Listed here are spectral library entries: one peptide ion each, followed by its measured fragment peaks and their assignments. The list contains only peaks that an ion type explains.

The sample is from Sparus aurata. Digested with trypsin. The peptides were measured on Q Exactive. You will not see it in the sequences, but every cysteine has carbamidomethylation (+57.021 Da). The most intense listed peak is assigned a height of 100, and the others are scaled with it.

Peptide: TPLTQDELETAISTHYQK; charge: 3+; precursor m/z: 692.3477
147.1120 84 y1
171.1116 36 a2
199.1064 25 b2
258.1432 20 y2-17
438.2326 22 y3
575.2885 32 y4
676.3391 24 y5
763.3682 100 y6
785.3622 46 b7
876.4509 50 y7
898.4419 20 b8
947.4888 42 y8
1048.5359 30 y9
Probability correct: 99%

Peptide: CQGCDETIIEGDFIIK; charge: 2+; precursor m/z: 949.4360
133.0419 59 a1
147.1120 100 y1
260.1953 41 y2
289.0952 60 b2
346.1165 33 b3
520.3461 35 y4
692.3963 33 y6
821.4388 33 y7
934.5160 39 y8
1392.7170 29 y12
1609.7560 33 y14
Probability correct: 99%

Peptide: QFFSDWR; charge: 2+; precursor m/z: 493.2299
84.0445 9 immonium Q-17
101.0708 9 a1
112.0865 2 immonium R-17
120.0803 100 immonium F
158.0914 3 y1-17
159.0906 6 immonium W
175.1179 12 y1
207.1115 4 internal-FS-28
235.1064 2 internal-FS
248.1377 14 a2
258.1221 16 b2-18
259.1063 3 b2-17
276.1324 3 b2
332.1223 1 internal-FSD-18
344.1695 5 y2-17
350.1324 1 internal-FSD
355.6640 2 y5^2+
361.1958 87 y2
405.1895 3 b3-18
476.2226 8 y3
484.2214 9 parent-18^2+
545.2423 1 y4-18
563.2537 20 y4
607.2469 8 b5-18
692.3125 1 y5-18
710.3206 20 y5
857.3873 2 y6
Probability correct: 99%